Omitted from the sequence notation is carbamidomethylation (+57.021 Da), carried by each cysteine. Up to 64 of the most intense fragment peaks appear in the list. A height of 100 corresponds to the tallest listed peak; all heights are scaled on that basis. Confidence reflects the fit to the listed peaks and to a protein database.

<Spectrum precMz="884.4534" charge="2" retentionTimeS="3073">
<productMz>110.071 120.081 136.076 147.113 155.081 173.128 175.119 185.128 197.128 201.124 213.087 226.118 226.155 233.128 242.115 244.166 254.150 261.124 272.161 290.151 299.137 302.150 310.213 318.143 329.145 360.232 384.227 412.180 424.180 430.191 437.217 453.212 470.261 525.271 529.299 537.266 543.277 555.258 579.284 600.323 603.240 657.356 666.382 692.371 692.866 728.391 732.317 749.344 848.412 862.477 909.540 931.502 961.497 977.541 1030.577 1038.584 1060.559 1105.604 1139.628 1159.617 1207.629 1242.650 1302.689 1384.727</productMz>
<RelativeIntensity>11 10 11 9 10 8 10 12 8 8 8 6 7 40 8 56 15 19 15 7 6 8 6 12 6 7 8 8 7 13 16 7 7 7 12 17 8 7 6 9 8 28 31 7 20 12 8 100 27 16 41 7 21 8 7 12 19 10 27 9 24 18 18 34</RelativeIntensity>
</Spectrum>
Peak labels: 147.113 (y1) | 537.266 (y4) | 749.344 (y6) | 848.412 (y7) | 961.497 (y8) | 1060.559 (y9) | 1207.629 (y10) | 732.317 (y6-NH3) | 329.145 (b4-H2O) | 430.191 (b5-H2O) | 543.277 (b6-H2O) | 254.150 (internal-GTI-H2O) | 272.161 (internal-GTI) | 310.213 (internal-LVP) | 603.240 (internal-PDFNE) | 120.081 (imm(F))
Suggested sequence: TSTGTIFVLVPDFNEK [0.90]
PTMs: none
Molecular formula: C81H126N18O26
Monoisotopic mass: 1766.9091 Da
Error: -9.5 ppm
Share of listed intensity explained: 32%
Backbone bonds with an ion: 7 of 15
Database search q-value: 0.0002
From protein: Desmoglein 3 (DSG3, E1BM91)
Observed mass: 1766.892 Da
Residues the ladder does not order: T1-I6, P11-D12, F13-E15

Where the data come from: The biological material was derived from Bos taurus. Sample details: strain: Holstein; material: rumen epithelium. enzyme=trypsin. Setup: Q Exactive HF, HCD.